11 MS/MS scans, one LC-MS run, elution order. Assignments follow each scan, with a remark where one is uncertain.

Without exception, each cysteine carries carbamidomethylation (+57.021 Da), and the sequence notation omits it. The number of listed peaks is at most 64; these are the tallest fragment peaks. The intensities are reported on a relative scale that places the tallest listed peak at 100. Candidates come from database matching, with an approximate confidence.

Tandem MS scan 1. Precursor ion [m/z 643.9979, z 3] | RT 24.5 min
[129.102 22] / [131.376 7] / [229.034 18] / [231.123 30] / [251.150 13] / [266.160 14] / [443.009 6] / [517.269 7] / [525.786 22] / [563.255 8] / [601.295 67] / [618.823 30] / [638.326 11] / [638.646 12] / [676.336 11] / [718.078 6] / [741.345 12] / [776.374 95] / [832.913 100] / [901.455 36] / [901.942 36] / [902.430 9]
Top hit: KHIAEDADRKYEEVAR
How sure: 90%
Calculated monoisotopic mass: 1928.9704 Da | Mass error: +0.7 ppm | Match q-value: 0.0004 | Taxon: Homo sapiens
Annotation:
251.150,internal HI
266.160,b2
517.269,y8-NH3++
525.786,y8++
601.295,y15+++
618.823,y10++
638.326,precursor-NH3+++
676.336,y11++
776.374,y13++
832.913,y14++
901.455,y15++

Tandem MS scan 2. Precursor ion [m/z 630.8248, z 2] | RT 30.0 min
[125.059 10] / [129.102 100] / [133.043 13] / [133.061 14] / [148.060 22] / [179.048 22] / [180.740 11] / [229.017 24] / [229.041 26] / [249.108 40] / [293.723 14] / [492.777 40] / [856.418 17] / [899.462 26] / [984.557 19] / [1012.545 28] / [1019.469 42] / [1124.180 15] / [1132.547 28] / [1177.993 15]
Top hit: KLDEREAGITE
How sure: 99%
Calculated monoisotopic mass: 1259.6357 Da | Mass error: -0.6 ppm | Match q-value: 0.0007 | Taxon: Homo sapiens
Annotation:
148.060,y1
249.108,y2
899.462,b8
1012.545,b9
1019.469,y9
1132.547,y10

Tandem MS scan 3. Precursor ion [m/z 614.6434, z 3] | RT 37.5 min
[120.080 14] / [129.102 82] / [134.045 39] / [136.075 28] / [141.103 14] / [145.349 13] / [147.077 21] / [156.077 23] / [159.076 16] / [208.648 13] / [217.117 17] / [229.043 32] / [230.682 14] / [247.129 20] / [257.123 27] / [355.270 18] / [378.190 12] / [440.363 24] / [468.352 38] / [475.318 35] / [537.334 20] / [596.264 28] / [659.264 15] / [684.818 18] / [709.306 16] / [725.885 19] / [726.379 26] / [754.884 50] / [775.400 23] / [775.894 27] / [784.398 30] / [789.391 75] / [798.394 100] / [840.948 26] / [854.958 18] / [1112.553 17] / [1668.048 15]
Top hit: KVVDHYENPRNVGSLD
How sure: 90%
Calculated monoisotopic mass: 1840.9068 Da | Mass error: +0.9 ppm | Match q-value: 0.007 | Taxon: Homo sapiens
Annotation:
134.045,y1
136.075,immonium Y
247.129,y2
726.379,b12++
754.884,b13++
789.391,b14-H2O++
798.394,b14++
854.958,b15++

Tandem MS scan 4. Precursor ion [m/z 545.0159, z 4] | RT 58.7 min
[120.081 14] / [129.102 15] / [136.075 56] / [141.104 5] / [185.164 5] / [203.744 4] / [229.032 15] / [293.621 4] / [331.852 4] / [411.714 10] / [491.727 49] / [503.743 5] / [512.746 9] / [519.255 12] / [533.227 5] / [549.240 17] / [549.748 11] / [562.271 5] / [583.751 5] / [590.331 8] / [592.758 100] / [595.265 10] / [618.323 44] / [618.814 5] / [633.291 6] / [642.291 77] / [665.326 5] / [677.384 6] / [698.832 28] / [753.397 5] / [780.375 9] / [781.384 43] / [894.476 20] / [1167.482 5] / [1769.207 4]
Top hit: KGEFGVYLVSDGSSRPYRC
How sure: 90%
Calculated monoisotopic mass: 2176.0371 Da | Mass error: -1.2 ppm | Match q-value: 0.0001 | Taxon: Homo sapiens
Annotation:
120.081,immonium F
136.075,immonium Y
491.727,y8++
519.255,b5
549.240,y9++
583.751,y10-H2O++
590.331,a6
592.758,y10++
595.265,y4
618.323,b6
633.291,y11-H2O++
642.291,y11++
698.832,y12++
780.375,y13++
781.384,b7
894.476,b8
1167.482,y10-NH3

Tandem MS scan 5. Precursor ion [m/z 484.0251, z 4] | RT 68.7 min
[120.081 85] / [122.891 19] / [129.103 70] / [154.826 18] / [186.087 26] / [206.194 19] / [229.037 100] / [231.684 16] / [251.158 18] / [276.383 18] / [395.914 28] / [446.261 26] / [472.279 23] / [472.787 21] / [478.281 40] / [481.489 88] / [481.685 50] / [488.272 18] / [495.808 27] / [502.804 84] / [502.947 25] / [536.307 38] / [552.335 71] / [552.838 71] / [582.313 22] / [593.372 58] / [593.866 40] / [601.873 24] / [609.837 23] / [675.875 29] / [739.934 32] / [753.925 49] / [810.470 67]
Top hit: KCVQSNIVLLTQAFRR
How sure: 90%
Calculated monoisotopic mass: 1932.0727 Da | Mass error: -0.7 ppm | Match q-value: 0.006 | Taxon: Homo sapiens
Annotation:
120.081,immonium F
186.087,b3-NH3++
446.261,y7++
478.281,y3
502.804,y8++
552.335,y9++
552.838,y9++ 13C

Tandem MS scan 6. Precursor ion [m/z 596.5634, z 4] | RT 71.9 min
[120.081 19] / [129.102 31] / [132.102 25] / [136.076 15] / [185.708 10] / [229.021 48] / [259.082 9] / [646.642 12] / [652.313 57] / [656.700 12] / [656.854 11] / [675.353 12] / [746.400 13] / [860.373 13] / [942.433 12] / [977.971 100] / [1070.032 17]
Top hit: KEDEKDDKPIRALDEGDIALL
How sure: 60%
Annotation:
132.102,y1
652.313,b17+++
977.971,b17++
1070.032,b19++

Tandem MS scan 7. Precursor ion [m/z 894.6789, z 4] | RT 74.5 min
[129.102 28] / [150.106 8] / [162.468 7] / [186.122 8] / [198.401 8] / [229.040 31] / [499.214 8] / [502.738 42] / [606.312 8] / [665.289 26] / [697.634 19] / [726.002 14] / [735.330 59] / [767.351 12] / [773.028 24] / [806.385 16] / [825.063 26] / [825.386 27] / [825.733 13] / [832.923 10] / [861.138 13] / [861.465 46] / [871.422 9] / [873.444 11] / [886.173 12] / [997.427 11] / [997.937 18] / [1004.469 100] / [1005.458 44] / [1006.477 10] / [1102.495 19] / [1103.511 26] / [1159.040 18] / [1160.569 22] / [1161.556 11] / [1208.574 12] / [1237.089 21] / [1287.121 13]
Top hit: KAASDLM[Oxidation]SYCEQHARNDPLLVGVPASENPFKD
How sure: 60%
Annotation:
499.214,internal PASEN
502.738,y9++
665.289,b17+++
697.634,b18+++
735.330,b19+++
773.028,b20+++
825.063,b22+++
997.427,b17++
997.937,b17++ 13C
1004.469,y9
1102.495,b19++
1159.040,b20++
1160.569,y11
1208.574,b21++
1237.089,b22++

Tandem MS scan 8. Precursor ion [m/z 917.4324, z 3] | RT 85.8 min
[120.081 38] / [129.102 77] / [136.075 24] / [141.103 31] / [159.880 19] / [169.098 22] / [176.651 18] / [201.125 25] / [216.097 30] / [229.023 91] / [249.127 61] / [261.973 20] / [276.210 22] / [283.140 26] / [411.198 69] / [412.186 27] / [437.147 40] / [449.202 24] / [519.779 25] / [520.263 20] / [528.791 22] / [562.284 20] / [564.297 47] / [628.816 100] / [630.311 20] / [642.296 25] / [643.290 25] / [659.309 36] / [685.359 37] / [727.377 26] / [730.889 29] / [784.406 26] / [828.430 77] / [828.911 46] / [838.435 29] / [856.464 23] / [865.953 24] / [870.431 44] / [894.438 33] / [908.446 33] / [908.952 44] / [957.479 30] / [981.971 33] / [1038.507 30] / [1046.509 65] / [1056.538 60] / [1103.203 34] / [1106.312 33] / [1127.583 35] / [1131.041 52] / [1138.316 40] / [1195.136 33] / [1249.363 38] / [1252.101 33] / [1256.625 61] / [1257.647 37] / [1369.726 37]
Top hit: KAYHEQLSVAEITNACFEPANQMV
How sure: 90%
Calculated monoisotopic mass: 2749.2840 Da | Mass error: -3.1 ppm | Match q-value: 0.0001
Annotation:
120.081,immonium F
136.075,immonium Y
141.103,internal PA-CO
169.098,internal PA
201.125,internal LS
216.097,internal TN
249.127,y2
283.140,internal PAN
411.198,internal PANQ
437.147,internal CFE
519.779,b9-H2O++
520.263,b9-NH3++
564.297,b10++
628.816,b11++
642.296,y6-NH3
659.309,y6
685.359,b12++
727.377,b13-NH3++
784.406,b14-NH3++
828.430,b15++
870.431,b7
908.446,b16++
908.952,b16++ 13C
957.479,b8
981.971,b17++
1046.509,b18++
1056.538,b9
1127.583,b10
1256.625,b11
1369.726,b12

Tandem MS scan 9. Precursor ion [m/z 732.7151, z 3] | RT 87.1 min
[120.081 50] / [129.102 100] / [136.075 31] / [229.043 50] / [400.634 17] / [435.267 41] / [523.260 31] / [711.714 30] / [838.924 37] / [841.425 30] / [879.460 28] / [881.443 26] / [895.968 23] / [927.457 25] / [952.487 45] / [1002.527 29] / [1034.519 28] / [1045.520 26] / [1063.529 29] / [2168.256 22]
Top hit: KTLLDIDNTRM[Oxidation]TLDDFRI
How sure: 60%
Annotation:
120.081,immonium F
435.267,y3
879.460,y7
881.443,b15++
927.457,y15++
1002.527,y17-CH4SO++
1034.519,y17++

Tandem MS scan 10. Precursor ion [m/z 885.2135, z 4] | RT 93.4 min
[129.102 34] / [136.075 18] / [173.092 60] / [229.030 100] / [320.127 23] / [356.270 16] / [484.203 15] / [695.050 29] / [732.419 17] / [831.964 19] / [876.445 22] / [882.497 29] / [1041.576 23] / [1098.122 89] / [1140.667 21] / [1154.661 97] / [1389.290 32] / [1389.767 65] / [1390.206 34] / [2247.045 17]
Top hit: KIANDIRFLGSGPRSGLGELILPENEPGSSIM[Oxidation]PG
How sure: 60%
Annotation:
173.092,y2
320.127,y3
732.419,b21+++
1041.576,b20++
1098.122,b21++
1154.661,b22++

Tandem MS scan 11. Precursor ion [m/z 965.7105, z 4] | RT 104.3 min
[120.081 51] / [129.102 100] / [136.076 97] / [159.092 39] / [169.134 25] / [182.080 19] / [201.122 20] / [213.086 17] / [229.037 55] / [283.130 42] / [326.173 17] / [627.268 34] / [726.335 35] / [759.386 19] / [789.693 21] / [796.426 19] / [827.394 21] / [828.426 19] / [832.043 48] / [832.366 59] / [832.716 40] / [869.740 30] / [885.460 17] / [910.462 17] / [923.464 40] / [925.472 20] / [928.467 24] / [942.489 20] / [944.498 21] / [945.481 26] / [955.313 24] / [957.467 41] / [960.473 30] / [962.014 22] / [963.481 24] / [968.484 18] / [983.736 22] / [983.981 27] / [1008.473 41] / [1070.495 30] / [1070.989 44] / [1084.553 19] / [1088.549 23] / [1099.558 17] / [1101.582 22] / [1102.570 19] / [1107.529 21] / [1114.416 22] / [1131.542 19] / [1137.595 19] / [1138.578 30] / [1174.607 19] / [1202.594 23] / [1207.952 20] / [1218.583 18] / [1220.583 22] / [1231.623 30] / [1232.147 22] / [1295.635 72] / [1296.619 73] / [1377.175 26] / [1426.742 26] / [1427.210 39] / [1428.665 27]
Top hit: KGHGFITPADGGPDIFLHISDVEGEYVPVEGDEVTY
How sure: 60%
Annotation:
120.081,immonium F
136.076,immonium Y
182.080,y1
283.130,y2
326.173,internal PDI
627.268,internal PVEGDE
1088.549,b21++
1107.529,y10
1138.578,b12
1202.594,b23++
1218.583,b13-NH3
1295.635,b25++
1377.175,b26++

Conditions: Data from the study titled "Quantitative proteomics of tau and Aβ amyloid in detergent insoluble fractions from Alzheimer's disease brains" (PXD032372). Sample origin: Homo sapiens. Sarkosyl-insoluble pellets from frontal cortex of Alzheimer's disease brains were analysed by quantitative proteomics to measure amyloid-beta and tau peptides and their modifications. All runs are from AD brains; there is no control group. The sample: material: frontal cortex; clinical group: Alzheimer's disease. Protein digestion was performed with Lys-N. Fragmentation by HCD; spectra measured on Orbitrap Eclipse.